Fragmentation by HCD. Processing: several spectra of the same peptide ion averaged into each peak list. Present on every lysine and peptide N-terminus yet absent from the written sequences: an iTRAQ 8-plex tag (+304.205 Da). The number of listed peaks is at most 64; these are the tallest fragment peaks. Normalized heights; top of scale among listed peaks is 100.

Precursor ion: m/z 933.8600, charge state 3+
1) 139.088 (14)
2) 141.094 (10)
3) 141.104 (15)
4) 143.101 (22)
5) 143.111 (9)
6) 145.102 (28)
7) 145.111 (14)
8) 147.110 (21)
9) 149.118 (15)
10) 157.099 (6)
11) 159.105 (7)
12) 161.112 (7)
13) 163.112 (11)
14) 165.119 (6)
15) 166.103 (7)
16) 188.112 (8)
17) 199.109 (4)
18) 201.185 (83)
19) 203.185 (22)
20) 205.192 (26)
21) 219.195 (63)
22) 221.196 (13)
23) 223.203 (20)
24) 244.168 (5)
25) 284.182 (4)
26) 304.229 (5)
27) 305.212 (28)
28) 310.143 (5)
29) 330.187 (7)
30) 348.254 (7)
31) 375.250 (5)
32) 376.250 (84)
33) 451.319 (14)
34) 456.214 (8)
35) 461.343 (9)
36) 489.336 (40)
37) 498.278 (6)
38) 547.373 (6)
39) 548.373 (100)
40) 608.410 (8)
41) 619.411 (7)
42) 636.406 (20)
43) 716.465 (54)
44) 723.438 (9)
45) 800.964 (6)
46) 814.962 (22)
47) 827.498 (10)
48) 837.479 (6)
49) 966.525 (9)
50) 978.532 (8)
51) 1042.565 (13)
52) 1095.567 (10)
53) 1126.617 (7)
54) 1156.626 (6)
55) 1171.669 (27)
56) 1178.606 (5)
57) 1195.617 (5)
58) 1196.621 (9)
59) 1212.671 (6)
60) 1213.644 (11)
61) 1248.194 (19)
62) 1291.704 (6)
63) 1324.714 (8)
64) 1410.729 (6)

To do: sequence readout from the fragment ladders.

The precursor ion (m/z 933.8600, charge 3+) has a neutral mass of 2798.558 Da.

y ladder as read from the C-terminus, with water plus a proton (19.018) as the base:
y1 451.319: +432.301 = K(+304.21)
y2 548.373: +97.054 = P
y3 619.411: +71.038 = A
y4 716.465: +97.054 = P
y? 1171.669: +455.204 = unidentified residues
From the end of the y ladder to the whole peptide (MH+): 1627.90 = unidentified residues

Reading from the N-terminal end, the b series starts at a proton (1.007):
b1 376.250: +375.243 = A with the terminal +304.21
b2 489.336: +113.086 = L/I
b3 636.406: +147.070 = F
b4 723.438: +87.032 = S
b? 837.479: +114.041 = perhaps N, or G + G
b? 966.525: +129.046 = E
b? 1095.567: +129.042 = E
b? 1196.621: +101.054 = T

Given the precursor mass, the b ion at 1196.621 and the y ion at 1171.669 break bonds that are 432.28 apart: K(+304.21)

Together the steps give ALFS<114.041>EETK<455.204>PAPK, with each open stretch written as its mass. L stands for leucine or isoleucine, which have the same mass.

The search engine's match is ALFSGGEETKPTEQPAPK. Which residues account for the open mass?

Gap 114.041 -> GG (114.043)
Gap 455.204 -> PTEQ (455.202)
The peptide's calculated mass is 2798.558 Da.

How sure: secure
Matched peaks:
m/z 548.373: y2
m/z 376.250: b1
m/z 716.465: y4
m/z 489.336: b2
m/z 305.212: cleaved tag
m/z 1171.669: y8
m/z 814.962: b10(2+)
m/z 636.406: b3
m/z 451.319: y1
m/z 1042.565: b14(2+)
m/z 827.498: y5-NH3
m/z 1095.567: b8
m/z 966.525: b7
m/z 461.343: a2
m/z 723.438: b4
m/z 1196.621: b9
m/z 978.532: b13(2+)
m/z 456.214: internal PTEQ
m/z 608.410: a3
m/z 1126.617: b16(2+)
m/z 348.254: a1
m/z 619.411: y3
m/z 1212.671: y17(2+)
m/z 837.479: b6
m/z 1178.606: b9-H2O
m/z 199.109: internal PT